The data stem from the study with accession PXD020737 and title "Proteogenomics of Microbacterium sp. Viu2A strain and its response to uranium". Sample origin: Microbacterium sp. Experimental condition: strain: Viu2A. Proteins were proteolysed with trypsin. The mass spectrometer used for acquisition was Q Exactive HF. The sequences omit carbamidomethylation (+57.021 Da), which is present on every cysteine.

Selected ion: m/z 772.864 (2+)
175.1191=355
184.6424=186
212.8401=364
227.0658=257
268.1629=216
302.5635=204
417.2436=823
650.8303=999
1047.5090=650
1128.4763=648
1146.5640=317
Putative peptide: [+42.0106]-SDSPDEIRADIER, probable
Molecular formula: C62H101N19O27; Source protein: DUF3618 domain-containing protein (MLI01_31990, A0A4Y4BD85); Protein positions: 2-14
Annotation: 175.12 -> y1, 417.24 -> y3, 650.83 -> y11(2+), 1128.48 -> b10, 227.07 -> b2-H2O